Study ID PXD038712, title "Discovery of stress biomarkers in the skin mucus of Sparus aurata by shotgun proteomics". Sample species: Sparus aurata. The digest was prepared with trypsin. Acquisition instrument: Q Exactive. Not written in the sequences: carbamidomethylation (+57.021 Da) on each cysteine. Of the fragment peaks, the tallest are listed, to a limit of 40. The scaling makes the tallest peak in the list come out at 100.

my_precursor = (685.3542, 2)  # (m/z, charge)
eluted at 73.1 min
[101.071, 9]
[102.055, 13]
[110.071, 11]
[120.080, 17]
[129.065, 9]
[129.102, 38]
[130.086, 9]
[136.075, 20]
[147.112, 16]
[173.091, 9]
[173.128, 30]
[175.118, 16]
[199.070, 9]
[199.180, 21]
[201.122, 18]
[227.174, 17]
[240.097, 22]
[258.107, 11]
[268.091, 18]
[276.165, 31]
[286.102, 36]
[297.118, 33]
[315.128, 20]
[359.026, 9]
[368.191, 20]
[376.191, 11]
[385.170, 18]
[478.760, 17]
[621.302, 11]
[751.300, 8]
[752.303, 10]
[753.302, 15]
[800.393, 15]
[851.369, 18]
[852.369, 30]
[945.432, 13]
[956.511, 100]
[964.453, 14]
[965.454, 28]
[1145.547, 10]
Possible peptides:
1. EQGVPGLQGIDTR (confidence 0.90)
PTMs: none
Molecular formula: C57H96N18O21
Monoisotopic mass: 1368.6997 Da
Precursor error: -4.3 ppm
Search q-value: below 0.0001
From protein: Multifunctional protein CAD (CAD, A0A671UBA5)
Protein positions: 123-135
Protein's organism: Sparus aurata
Order taken from the database: E1-Q2, P5-D11
Fragment ions: y1 at 175.118, y2 at 276.165, y9 at 956.511, y9(2+) at 478.760, b2 at 258.107, b3 at 315.128, b2-H2O at 240.097, b3-H2O at 297.118, a1 at 102.055, immonium Q at 101.071